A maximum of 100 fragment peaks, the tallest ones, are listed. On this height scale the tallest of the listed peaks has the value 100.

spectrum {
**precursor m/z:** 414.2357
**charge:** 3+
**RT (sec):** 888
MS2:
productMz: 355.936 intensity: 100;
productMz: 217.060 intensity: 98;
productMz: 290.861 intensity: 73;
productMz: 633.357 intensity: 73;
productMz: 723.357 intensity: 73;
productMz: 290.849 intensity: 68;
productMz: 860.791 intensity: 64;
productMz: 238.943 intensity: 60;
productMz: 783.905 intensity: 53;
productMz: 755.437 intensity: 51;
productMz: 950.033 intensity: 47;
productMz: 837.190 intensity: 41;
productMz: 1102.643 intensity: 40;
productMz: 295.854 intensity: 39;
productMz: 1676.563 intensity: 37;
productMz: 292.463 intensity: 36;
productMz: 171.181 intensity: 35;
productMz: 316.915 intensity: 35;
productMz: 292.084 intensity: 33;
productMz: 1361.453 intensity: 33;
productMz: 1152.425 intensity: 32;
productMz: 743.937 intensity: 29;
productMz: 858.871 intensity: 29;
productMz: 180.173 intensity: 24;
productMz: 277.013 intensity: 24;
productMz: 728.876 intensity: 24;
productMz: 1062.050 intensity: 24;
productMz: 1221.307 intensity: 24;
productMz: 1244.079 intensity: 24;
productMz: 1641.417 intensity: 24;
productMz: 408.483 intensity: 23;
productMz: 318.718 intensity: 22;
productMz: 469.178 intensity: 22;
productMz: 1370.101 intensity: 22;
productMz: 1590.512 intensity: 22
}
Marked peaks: 755.437 (b7+)
Peptide: RLTDVAVGAPLE - possible; VLRVVGESGEPV - unlikely
Observed mass: 1239.685 Da

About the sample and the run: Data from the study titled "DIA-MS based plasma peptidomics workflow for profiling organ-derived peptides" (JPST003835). Sample: Mus musculus. Experimental condition: material: pancreas; extract: endogenous peptide extract. Was there a digestion step? No, the peptides were measured without protease treatment. Mass spectrometer used: timsTOF HT.